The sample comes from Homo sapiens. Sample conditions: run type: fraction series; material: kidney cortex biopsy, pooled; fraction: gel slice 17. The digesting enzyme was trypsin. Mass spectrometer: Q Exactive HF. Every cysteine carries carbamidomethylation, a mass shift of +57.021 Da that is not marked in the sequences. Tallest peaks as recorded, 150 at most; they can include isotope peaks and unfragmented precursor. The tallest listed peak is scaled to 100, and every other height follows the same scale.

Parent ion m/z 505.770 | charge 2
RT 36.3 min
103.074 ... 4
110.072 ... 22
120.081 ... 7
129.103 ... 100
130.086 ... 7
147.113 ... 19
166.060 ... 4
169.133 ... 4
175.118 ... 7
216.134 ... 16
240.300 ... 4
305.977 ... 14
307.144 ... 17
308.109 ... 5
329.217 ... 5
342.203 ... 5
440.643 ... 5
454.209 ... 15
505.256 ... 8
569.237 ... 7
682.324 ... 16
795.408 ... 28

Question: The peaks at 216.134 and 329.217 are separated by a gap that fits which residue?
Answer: Gap of 113.083 observed, consistent with residue mass 113.084 for leucine or isoleucine (L/I).

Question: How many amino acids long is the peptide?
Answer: Residues: 8.

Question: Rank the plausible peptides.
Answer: SKLLDFCK 0.99

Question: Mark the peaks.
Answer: 120.081 imm(F), 129.103 y1-H2O, 130.086 y1-NH3, 147.113 y1, 216.134 b2, 307.144 y2, 308.109 FC internal, 329.217 b3, 342.203 LLD internal, 454.209 y3, 569.237 y4, 682.324 y5, 795.408 y6

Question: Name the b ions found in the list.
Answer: b2 and b3.

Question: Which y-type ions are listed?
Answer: y1, y2, y3, y4, y5 and y6.

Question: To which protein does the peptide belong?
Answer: Aldo-keto reductase family 1 member C3 (AKR1C3, P42330), residues 200 to 207; it is shared, with other genes numbering 1.

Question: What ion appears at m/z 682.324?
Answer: It is y5 at m/z 682.324: the last 5 residues (LDFCK), charge 1+.